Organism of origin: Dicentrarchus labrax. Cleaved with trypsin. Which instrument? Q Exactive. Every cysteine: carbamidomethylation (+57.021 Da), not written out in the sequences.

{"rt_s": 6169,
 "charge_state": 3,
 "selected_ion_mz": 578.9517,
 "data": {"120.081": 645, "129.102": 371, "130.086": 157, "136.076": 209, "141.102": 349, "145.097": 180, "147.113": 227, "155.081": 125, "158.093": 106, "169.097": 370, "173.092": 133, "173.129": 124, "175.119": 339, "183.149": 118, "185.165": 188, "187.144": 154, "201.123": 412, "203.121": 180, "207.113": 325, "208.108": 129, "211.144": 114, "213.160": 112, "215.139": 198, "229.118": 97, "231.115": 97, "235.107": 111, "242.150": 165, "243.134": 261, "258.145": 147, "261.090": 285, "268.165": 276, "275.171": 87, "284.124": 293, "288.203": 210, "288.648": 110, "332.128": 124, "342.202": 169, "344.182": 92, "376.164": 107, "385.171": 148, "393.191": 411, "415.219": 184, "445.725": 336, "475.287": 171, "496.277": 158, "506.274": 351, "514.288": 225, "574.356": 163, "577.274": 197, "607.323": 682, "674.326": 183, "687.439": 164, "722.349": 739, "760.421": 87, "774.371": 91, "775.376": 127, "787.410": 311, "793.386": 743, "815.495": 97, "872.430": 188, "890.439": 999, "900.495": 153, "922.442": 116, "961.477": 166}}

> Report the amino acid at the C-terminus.
Residue: arginine (R).

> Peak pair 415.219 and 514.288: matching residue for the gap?
A residue mass of 99.068, that of valine (V), matches the observed gap of 99.069.

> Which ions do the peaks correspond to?
y1 (175.119), y3 (393.191), y4 (506.274), y5 (607.323), y6 (722.349), y7 (793.386), y8 (890.439), y8 2+ (445.725), y9 (961.477), b2 (173.092), b4 (415.219), b5 (514.288), b7 (774.371), y1-NH3 (158.093), y3-NH3 (376.164), y7-H2O (775.376), y8-H2O (872.430), b2-H2O (155.081), b3-H2O (268.165), b5-H2O (496.277), a2 (145.097), int(AP-CO) (141.102), int(AP) (169.097), int(LS-CO) (173.129), int(TL-CO) (187.144), int(LS) (201.123), int(VM-CO) (203.121), int(TL) (215.139), int(EV) (229.118), int(VM) (231.115), int(LE) (243.134), int(ME) (261.090), int(PAD) (284.124), int(MEA) (332.128), int(LEV) (342.202), int(TLE) (344.182), int(PADT) (385.171)

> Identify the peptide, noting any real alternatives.
ATLEVMEAPADTLSMR
Posterior probability: 0.99
Next best: nothing close

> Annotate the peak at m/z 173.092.
The ion b2 accounts for m/z 173.092: the first 2 residues (AT), charge 1+.